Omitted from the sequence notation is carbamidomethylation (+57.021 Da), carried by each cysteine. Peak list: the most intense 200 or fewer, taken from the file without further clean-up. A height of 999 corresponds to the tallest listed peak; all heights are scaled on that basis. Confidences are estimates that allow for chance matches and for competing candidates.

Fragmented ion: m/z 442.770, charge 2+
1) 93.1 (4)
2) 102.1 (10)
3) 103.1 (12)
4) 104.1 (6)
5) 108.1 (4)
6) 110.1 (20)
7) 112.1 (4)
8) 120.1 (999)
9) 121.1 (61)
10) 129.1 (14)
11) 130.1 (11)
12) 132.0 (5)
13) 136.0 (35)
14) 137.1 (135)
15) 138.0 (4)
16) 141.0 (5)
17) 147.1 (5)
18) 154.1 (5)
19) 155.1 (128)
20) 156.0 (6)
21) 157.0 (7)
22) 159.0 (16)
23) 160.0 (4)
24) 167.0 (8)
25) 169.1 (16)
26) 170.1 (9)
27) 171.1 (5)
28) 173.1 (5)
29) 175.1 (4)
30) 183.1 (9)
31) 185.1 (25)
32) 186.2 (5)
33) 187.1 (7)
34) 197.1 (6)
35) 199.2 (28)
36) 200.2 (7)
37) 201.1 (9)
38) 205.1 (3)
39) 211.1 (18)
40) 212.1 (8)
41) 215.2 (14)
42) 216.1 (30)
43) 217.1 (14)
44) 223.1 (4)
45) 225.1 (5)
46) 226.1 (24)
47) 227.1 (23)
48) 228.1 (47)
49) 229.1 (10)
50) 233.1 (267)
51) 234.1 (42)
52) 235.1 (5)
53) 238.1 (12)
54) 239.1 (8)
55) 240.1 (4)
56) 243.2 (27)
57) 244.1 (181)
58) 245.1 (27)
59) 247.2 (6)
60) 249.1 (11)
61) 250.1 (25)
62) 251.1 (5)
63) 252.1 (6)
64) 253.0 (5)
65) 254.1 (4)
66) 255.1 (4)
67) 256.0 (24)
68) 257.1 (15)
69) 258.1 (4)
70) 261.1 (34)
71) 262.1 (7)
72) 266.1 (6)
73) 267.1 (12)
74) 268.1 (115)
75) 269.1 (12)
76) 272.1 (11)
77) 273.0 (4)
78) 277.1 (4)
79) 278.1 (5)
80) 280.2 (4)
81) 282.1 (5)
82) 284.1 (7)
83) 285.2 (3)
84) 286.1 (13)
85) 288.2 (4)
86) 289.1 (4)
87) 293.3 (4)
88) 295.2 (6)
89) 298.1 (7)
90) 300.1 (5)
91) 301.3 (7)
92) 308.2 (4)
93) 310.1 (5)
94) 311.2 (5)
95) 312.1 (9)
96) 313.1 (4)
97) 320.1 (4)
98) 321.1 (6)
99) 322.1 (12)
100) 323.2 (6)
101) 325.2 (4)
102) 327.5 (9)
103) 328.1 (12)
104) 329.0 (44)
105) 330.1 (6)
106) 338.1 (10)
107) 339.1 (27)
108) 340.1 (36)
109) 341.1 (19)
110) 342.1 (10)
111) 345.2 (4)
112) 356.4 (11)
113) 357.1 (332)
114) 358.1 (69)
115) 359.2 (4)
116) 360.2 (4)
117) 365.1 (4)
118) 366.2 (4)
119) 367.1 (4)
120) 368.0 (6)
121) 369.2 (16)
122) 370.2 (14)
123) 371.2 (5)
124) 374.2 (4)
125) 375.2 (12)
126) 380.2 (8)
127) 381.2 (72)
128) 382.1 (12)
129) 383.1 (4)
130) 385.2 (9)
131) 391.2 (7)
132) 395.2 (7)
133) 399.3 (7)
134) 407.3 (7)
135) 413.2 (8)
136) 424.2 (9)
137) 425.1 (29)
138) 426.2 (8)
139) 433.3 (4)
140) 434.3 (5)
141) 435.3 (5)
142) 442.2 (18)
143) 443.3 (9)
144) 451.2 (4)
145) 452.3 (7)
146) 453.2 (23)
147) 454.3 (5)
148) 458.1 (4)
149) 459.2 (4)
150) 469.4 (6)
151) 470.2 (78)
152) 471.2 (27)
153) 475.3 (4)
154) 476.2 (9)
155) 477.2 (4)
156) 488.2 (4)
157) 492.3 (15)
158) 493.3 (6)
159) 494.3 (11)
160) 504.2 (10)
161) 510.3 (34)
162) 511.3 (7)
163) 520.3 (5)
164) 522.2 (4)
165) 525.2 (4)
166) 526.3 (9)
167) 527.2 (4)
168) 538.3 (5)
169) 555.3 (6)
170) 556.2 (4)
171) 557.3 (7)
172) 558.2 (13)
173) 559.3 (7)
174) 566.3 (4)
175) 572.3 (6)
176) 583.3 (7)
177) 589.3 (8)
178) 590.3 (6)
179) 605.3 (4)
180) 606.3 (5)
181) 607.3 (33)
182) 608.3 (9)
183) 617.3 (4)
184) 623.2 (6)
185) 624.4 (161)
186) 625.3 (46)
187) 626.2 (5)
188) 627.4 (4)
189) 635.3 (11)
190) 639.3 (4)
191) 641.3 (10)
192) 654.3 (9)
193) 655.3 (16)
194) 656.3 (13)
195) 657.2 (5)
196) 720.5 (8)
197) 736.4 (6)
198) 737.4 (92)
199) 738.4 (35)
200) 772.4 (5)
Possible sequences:
1. FLNELIK[Label:13C(6)15N(2)] (more likely than not, 70%)
2. FLNELLK[Label:13C(6)15N(2)] (less likely, 30%)
The sequence fits with Ile and with Leu.
Fragment annotation (top candidate): b3-H2O (357.1), a2 (233.1), b2-NH3 (244.1), y5 (624.4), y1-H2O (137.1), y1 (155.1), y2 (268.1), y6 (737.4), y3 (381.2), y5 M+1 (625.3), y6 M+1 (738.4), b2 (261.1), y4 (510.3), y5-NH3 (607.3), b2-H2O (243.2), y2-H2O (250.1), y3 M+1 (382.1), y5-NH3 M+1 (608.3), y4 M+1 (511.3)

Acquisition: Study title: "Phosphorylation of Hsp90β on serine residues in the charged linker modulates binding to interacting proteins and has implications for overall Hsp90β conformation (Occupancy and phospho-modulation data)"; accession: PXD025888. The origin of the sample is Homo sapiens. Mass spectrometer used: Orbitrap Fusion. Fragment masses are of low resolution, good to about 0.5 m/z.